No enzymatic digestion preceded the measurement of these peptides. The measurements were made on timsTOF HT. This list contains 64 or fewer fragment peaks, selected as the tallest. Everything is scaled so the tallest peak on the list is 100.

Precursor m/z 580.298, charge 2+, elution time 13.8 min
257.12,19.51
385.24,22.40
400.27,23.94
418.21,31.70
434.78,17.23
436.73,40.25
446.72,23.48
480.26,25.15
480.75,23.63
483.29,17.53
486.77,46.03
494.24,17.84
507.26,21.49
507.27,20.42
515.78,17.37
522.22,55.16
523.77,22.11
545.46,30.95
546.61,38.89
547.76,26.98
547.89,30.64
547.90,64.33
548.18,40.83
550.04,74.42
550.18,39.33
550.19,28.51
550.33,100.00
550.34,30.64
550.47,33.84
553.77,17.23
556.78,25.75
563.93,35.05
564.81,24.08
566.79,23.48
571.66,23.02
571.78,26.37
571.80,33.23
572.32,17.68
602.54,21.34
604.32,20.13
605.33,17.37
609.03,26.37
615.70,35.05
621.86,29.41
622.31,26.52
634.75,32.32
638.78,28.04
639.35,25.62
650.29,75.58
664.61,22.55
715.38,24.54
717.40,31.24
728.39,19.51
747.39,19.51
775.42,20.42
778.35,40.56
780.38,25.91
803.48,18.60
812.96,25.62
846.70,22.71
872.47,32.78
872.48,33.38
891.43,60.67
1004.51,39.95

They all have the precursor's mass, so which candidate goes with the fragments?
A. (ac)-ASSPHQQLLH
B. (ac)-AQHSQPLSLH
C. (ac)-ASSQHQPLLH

(ac)-ASSPHQQLLH, option A. Compare the matched b and y ions: 10 for A, 3 for B and 7 for C.

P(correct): 99%
Identified fragments: 775.42: y6; 872.47: y7; 436.73: y7++; 480.26: y8++; 523.77: y9++; 522.22: b5; 650.29: b6; 778.35: b7; 891.43: b8; 1004.51: b9; 494.24: a5; 571.78: precursor-NH3++; 483.29: int QQLL; 507.27: int HQQL; 604.32: int PHQQL; 717.40: int PHQQLL